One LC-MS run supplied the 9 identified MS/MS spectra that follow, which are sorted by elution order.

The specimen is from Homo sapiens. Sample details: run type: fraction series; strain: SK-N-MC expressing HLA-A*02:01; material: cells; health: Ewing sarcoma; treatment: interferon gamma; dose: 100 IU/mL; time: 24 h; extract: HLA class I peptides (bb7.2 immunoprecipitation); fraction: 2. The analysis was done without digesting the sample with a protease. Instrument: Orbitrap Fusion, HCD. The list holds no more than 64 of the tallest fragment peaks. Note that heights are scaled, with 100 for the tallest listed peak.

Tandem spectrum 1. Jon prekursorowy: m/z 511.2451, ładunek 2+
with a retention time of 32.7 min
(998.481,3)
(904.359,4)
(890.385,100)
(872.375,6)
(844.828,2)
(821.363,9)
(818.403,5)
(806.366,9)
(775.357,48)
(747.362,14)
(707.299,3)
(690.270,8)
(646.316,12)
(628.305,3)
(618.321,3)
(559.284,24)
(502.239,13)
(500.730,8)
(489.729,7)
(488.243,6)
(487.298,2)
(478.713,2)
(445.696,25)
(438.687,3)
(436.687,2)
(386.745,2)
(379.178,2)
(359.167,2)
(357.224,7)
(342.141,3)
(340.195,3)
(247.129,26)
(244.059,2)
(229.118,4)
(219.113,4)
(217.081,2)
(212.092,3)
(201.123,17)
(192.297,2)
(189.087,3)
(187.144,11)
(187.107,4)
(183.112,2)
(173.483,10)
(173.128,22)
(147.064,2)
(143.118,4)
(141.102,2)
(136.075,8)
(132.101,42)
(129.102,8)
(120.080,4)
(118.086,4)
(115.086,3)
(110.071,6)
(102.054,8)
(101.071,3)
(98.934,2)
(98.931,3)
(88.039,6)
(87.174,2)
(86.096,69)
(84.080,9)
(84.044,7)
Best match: SIRSDSEDI, probability 99%
Ions assigned:
immonium E-H2O 84.044
immonium L/I 86.096
immonium D 88.039
immonium E 102.054
y1 132.101
a2 173.128
b2-H2O 183.112
int. SE-CO 189.087
b2 201.123
int. SE 217.081
y2-H2O 229.118
y2 247.129
b3-NH3 340.195
b3 357.224
int. RSD 359.167
b7-H2O 2+ 379.178
b8-H2O 2+ 436.687
b8 2+ 445.696
precursor-H2O 2+ 502.239
b5 559.284
a6 618.321
b6-H2O 628.305
b6 646.316
a7 747.362
b7 775.357
y7 821.363
b8-H2O 872.375
b8 890.385

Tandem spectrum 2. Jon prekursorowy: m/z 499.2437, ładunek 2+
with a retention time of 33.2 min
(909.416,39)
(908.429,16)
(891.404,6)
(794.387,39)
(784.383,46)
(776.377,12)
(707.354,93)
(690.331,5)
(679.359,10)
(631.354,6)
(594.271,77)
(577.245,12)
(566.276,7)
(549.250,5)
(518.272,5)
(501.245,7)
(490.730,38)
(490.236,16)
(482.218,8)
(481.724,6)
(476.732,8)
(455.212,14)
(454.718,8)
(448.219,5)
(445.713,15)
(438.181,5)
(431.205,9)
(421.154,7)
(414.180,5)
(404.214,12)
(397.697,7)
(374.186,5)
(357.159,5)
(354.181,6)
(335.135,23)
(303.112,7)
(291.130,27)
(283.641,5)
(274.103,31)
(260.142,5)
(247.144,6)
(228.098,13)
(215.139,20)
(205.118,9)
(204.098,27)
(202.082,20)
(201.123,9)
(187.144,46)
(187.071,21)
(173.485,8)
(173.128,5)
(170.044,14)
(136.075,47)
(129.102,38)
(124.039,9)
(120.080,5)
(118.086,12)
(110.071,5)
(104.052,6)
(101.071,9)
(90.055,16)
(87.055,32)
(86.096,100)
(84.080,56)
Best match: KMNGYISNA, probability 99%
Ions assigned:
immonium K-NH3 84.080
immonium L/I 86.096
immonium N 87.055
y1 90.055
immonium M 104.052
immonium Y 136.075
int. IS-CO 173.128
y2-NH3 187.071
int. IS 201.123
int. SN 202.082
y2 204.098
b2 260.142
y3-NH3 274.103
y3 291.130
int. MNG 303.112
int. NGY 335.135
b6 2+ 354.181
b3-NH3 357.159
b3 374.186
b7 2+ 397.697
y4 404.214
b4-NH3 414.180
b4 431.205
b8-H2O 2+ 445.713
int. NGYI 448.219
b8 2+ 454.718
precursor-H2O 2+ 490.236
precursor-NH3 2+ 490.730
a5 566.276
b5-NH3 577.245
b5 594.271
a6 679.359
b6-NH3 690.331
b6 707.354
b7-H2O 776.377
b7 794.387
b8-NH3 891.404
b8 908.429

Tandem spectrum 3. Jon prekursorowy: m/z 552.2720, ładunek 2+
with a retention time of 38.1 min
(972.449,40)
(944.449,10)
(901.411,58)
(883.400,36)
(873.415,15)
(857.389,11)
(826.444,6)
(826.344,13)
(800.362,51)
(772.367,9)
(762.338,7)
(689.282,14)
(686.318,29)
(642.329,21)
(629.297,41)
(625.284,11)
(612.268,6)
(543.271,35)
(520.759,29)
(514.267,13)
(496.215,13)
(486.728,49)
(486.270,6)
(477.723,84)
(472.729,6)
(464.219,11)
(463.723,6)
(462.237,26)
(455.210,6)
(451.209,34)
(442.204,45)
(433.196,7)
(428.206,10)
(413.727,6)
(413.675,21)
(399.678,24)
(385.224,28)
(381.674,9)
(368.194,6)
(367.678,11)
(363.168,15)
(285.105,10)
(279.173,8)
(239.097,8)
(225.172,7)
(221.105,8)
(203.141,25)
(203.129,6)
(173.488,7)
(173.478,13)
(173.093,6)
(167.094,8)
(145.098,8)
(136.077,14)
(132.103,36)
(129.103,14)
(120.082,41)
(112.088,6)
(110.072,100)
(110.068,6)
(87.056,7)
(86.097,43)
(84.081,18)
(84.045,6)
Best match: RLDEDGNTAL, probability 99%
Ions assigned:
immonium E-H2O 84.045
immonium L/I 86.097
immonium N 87.056
immonium R-NH3 112.088
y1 132.103
int. TA-CO 145.098
int. TA 173.093
y2 203.141
b3-NH3 368.194
b3 385.224
b8-H2O 2+ 442.204
b8 2+ 451.209
b9-H2O 2+ 477.723
a4 486.270
b9 2+ 486.728
b4 514.267
precursor-H2O 2+ 543.271
b5-NH3 612.268
b5 629.297
b6 686.318
a7 772.367
b7 800.362
a8 873.415
b8-H2O 883.400
b8 901.411
a9 944.449
b9 972.449

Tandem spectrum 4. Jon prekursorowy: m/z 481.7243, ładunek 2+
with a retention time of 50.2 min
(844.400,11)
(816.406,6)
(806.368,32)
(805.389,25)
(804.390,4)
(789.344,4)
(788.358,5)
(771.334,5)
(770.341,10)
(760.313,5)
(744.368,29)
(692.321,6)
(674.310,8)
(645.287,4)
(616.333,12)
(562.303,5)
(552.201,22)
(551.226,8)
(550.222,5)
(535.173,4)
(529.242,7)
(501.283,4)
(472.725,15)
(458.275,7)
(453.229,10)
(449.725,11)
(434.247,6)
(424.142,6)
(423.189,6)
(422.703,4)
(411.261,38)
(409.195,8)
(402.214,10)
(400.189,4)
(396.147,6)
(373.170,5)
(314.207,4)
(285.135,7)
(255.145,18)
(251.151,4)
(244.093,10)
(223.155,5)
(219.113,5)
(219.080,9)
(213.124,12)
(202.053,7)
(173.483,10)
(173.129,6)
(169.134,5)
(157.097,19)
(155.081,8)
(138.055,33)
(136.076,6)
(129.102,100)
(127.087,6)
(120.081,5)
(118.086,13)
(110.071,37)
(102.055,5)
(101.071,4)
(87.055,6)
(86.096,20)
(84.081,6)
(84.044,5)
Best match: AM[Oxidation]DQVFHV, probability 99%
Ions assigned:
immonium Q-NH3 84.044
immonium Q 101.071
immonium H 110.071
y1 118.086
immonium F 120.081
b2-CH4SO 155.081
b2 219.080
y2 255.145
y3 402.214
b7 2+ 423.189
precursor-CH4SO 2+ 449.725
y4 501.283
y6 744.368

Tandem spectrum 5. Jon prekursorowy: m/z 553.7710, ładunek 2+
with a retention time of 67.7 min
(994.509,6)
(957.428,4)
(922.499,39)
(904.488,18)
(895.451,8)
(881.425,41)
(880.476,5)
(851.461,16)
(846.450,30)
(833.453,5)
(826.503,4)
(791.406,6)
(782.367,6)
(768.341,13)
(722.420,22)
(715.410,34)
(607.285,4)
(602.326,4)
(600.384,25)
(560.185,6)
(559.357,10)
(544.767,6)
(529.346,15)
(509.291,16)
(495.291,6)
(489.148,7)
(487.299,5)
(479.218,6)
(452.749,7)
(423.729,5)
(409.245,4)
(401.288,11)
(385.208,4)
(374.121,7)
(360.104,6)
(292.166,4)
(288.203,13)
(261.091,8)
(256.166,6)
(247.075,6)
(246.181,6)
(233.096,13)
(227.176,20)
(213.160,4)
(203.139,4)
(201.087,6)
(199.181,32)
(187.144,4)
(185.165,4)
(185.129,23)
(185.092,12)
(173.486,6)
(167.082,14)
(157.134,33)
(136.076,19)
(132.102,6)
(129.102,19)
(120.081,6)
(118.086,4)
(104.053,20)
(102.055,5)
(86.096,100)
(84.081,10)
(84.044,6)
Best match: EMMDAQLRL, probability 99%
Ions assigned:
immonium E-H2O 84.044
immonium L/I 86.096
a1 102.055
immonium M 104.053
y1 132.102
a2 233.096
b2 261.091
y2 288.203
b3-H2O 374.121
y3 401.288
y7 2+ 423.729
b8-H2O 2+ 479.218
b4-H2O 489.148
y4 529.346
precursor-H2O 2+ 544.767
b5-H2O 560.185
y5 600.384
y6 715.410
y7 846.450
b8-H2O 957.428
Likely also present: LLIDDEYKV, 2+, precursor 554.30. Ions: y1 118.086, b2 227.176, y2 246.181, y3 409.245, y6 768.341, y7 881.425, y8 994.509

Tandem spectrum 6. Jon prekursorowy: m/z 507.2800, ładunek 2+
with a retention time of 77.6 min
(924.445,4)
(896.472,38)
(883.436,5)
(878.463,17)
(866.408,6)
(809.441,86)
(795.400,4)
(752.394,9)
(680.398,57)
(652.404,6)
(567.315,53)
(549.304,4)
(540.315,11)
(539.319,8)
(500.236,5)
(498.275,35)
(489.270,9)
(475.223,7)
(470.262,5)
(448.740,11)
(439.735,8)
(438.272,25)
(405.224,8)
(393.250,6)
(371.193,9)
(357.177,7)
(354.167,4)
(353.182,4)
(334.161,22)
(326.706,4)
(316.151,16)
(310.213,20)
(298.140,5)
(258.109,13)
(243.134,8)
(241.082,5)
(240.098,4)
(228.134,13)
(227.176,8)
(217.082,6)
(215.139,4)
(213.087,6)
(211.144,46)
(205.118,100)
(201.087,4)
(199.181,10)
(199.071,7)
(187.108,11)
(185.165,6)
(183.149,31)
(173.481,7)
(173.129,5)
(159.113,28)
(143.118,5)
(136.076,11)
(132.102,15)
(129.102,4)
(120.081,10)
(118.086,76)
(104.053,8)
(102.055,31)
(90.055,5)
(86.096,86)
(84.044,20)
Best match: PLVQEIESV, probability 99%
Ions assigned:
immonium E-H2O 84.044
immonium L/I 86.096
immonium E 102.055
y1 118.086
a2 183.149
y2-H2O 187.108
int. ES-H2O 199.071
y2 205.118
b2 211.144
int. EI-CO 215.139
int. ES 217.082
int. VQ 228.134
int. QE-H2O 240.098
int. EI 243.134
int. QE 258.109
b3 310.213
y3-H2O 316.151
y3 334.161
int. QEI-H2O 353.182
int. VQE 357.177
int. QEI 371.193
b4 438.272
int. LVQE 470.262
precursor-H2O 2+ 498.275
int. QEIE 500.236
a5 539.319
b5-H2O 549.304
b5 567.315
a6 652.404
b6 680.398
b7 809.441
b8-H2O 878.463
b8 896.472

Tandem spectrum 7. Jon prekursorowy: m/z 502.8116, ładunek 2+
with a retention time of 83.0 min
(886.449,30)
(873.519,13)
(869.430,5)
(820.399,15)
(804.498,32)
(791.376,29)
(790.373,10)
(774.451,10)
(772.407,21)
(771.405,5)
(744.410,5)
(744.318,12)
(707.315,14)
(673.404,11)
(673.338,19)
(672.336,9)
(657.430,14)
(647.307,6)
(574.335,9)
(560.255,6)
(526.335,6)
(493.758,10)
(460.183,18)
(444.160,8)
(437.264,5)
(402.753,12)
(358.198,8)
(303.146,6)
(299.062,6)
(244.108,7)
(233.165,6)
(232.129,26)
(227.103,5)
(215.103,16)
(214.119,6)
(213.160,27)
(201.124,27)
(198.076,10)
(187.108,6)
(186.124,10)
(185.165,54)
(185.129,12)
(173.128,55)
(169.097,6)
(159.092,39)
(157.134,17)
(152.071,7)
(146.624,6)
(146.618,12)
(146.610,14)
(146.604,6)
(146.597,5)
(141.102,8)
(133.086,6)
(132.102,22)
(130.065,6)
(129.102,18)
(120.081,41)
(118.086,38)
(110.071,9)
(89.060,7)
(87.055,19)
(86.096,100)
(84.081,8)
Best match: SLFGGKIAVL, probability 90%
Ions assigned:
immonium K-NH3 84.081
immonium L/I 86.096
immonium F 120.081
y1 132.102
a2 173.128
b2 201.124
y2-H2O 213.160
y8 2+ 402.753
b9 2+ 437.264
y7 657.430
b8 774.451
y8 804.498
b9 873.519

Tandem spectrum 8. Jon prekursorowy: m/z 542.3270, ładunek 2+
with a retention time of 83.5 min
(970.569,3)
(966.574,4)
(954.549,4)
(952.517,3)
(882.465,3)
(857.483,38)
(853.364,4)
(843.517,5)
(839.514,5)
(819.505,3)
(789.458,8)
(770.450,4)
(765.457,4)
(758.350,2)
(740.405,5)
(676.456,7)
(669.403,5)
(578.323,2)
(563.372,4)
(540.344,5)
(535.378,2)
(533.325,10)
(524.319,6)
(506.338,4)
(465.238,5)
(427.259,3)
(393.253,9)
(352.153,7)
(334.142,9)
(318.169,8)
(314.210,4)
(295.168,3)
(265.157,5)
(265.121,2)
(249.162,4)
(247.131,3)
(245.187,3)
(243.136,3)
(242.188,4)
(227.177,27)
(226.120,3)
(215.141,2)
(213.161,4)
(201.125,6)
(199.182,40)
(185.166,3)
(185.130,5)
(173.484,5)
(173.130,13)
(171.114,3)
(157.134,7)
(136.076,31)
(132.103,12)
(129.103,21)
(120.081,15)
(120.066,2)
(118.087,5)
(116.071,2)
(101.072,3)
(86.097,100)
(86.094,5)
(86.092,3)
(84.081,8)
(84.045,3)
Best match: LLSTYIKFV, probability 99%
Ions assigned:
immonium K-NH3 84.081
immonium L/I 86.097
y1 118.087
immonium F 120.081
immonium Y 136.076
int. LS-CO 173.130
a2 199.182
int. LS 201.125
b2 227.177
int. IK 242.188
int. TY 265.121
y2 265.157
b3 314.210
int. STY-H2O 334.142
int. STY 352.153
y3 393.253
int. LSTY 465.238
y4 506.338
precursor-H2O 2+ 533.325
b5 578.323
y5 669.403
y6 770.450
b7 819.505
y7 857.483
b8 966.574
y8 970.569

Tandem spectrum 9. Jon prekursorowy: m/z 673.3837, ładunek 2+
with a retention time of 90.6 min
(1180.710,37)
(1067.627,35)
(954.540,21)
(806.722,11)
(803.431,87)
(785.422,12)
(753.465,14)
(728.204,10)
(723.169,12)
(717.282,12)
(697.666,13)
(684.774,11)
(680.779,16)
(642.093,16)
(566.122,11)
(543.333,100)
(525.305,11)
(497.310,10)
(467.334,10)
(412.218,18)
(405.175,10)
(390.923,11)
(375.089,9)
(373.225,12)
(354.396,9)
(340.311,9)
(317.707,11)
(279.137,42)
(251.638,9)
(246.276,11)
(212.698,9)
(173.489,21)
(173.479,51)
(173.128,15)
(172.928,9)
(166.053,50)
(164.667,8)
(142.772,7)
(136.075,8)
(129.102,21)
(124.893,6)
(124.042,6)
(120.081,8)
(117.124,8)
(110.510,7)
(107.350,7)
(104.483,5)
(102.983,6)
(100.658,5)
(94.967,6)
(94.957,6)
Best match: KMLGIPISNILM[Oxidation], probability 99%
Ions assigned:
y1 166.053
y2 279.137
b3 373.225
int. PISN 412.218
b10-H2O 2+ 525.305
b5 543.333
b7 753.465
y7-H2O 785.422
y7 803.431
b9 954.540
b10 1067.627
b11 1180.710